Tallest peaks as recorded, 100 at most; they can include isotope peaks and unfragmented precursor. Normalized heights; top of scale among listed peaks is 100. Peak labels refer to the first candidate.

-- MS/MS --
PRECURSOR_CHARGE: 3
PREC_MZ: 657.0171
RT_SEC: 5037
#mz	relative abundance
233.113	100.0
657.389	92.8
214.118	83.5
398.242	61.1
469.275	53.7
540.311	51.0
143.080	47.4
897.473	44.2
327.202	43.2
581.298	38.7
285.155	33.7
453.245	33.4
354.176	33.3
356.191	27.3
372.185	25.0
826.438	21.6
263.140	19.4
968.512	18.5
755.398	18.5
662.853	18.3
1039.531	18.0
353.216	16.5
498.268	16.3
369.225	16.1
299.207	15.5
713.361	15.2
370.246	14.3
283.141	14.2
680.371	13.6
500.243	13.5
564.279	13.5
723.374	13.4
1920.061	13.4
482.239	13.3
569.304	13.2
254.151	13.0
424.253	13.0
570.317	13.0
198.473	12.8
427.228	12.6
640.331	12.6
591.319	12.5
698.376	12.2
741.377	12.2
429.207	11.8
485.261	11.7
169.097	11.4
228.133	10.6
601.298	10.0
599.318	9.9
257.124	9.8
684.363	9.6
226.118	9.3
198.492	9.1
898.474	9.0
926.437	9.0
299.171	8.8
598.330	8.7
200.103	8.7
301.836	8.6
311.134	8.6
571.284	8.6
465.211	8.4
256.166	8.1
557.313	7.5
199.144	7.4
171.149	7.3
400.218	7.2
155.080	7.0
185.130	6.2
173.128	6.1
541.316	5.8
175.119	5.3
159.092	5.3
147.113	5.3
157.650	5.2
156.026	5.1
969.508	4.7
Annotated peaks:
- y2, 233.113
- b2, 143.080
- b3, 214.118
- b4, 327.202
- b5, 398.242
- b6, 469.275
- b7, 540.311
- b9, 755.398
- b10, 826.438
- b11, 897.473
- b12, 968.512
- a4, 299.207
- a5, 370.246
- int(GAA), 200.103
- int(AAL), 256.166
- int(QGA), 257.124
- int(VQG), 285.155
- int(AVQ), 299.171
- int(AVQG), 356.191
- b7 isotope, 541.316
- b11 isotope, 898.474
- b12 isotope, 969.508
Best hit: AAALAAAQSAAAAVQGAAATVVD
Certainty: 0.99
Could also be: none
Molecular formula: C83H141N25O30
Calculated monoisotopic mass: 1968.0276 Da
Share of listed intensity explained: 47%
Bonds covered: 11 of 22
Protein match: tRNA-binding domain-containing protein (SMACR_01042, A0A8S8ZTN3)
Location: 136-158
Observed mass: 1968.029 Da
Specificity: one end was not made by the enzyme
Residues the ladder does not order: Q8-S9, A13-V21, V22-D23

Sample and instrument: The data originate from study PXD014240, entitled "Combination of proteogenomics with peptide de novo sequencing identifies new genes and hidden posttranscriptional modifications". The sample derives from Sordaria macrospora. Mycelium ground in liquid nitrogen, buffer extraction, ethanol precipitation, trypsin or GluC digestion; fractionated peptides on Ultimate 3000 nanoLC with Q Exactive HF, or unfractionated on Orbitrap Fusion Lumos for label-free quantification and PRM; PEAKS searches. Conditions of this sample: strain: R19027 (wild type); genotype: wild type; genome: PRJNA391581; material: mycelium; time: 7 days; medium: BMM liquid medium; method: trypsin digestion, pH 8. Proteolysis was carried out with trypsin.